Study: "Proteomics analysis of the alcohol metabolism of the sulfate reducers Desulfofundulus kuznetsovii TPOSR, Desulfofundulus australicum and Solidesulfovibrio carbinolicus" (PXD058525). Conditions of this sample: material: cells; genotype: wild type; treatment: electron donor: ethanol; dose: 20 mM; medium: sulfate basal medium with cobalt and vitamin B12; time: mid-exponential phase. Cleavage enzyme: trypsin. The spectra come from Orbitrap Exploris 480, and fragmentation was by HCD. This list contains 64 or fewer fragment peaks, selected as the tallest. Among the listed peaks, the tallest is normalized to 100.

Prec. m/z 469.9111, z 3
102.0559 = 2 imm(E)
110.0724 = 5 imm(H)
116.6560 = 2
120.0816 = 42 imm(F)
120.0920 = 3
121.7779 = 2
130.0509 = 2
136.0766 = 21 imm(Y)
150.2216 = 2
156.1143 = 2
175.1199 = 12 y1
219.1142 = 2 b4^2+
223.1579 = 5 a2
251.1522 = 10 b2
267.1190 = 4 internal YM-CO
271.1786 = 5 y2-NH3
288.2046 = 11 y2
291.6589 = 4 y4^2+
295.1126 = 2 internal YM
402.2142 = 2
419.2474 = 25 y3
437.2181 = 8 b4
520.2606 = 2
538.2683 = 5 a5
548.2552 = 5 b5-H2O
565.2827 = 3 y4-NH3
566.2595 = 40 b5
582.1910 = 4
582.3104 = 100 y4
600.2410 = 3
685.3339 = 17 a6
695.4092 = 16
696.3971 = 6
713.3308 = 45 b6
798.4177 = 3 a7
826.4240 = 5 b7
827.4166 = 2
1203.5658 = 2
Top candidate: HLGEEFIYMLR (near certain, 99%)
Modifications: none; Elemental formula: C65H98N16O17S; Theoretical neutral mass: 1406.7017 Da; Mass error: +7.0 ppm; Intensity explained: 89%; Bonds covered: 8 of 10; From protein: DNA-binding protein (C3Y92_09045, A0A4P6HJH8); Location: 131-141; Precursor neutral mass: 1406.711 Da; Order not shown by the fragments: H1-L2, G3-E4